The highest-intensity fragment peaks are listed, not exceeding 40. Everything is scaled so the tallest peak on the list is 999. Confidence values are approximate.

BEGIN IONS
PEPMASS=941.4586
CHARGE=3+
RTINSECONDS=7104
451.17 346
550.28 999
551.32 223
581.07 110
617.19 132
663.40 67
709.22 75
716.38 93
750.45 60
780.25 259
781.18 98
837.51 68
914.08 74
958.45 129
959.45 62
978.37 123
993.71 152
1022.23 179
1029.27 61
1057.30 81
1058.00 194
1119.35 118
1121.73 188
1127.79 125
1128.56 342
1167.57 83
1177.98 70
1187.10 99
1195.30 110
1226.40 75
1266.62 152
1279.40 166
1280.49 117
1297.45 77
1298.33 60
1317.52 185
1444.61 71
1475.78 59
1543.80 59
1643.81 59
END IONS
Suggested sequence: [Acetyl]-M[Oxidation]EDFQASEETAFVVDEVSSIVK[TMTpro] 99%
Modifications: acetylation on the N-terminus, oxidation on M1 and a TMTpro tag on K22 | Monoisotopic mass: 2821.3540 Da | Precursor error: -0.0 ppm | Intensity explained: 70% | Cleavages seen: 15 of 21 | Measured neutral mass: 2821.354 Da | Residues whose order the peaks leave open: E2-D3, E9-T10, V13-V17
Labelled peaks: y2 (550.28), y1 (451.17), b6 (780.25), y2 iso1 (551.32), y17^2+ (1058.00), y18^2+ (1121.73), y21^2+ (1317.52), y16^2+ (1022.23), b11-H2O (1279.40), b17^2+ (993.71), y15^2+ (978.37), b11-H2O iso1 (1280.49), y19^2+ (1195.30), b4 (581.07), b6 iso1 (781.18), b11 (1297.45), b10 (1226.40), b5 (709.22), y14^2+ (914.08), b12 (1444.61), y5 (837.51), y3 (663.40), y4 (750.45), b11 iso1 (1298.33)

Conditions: Origin (species): Mus musculus. Experimental condition: strain: E14 embryonic stem cells, DPY30-mAID; material: cells; extract: immunoprecipitate; mixed conditions: vehicle (DMSO) 0 h and auxin 8 h; anti-RNA polymerase II and IgG control pull-downs. The proteins underwent trypsin digestion. For these measurements the instrument was Orbitrap Fusion Lumos and fragmentation was done by CID. Low-resolution MS/MS; allow 0.5 m/z on fragment masses.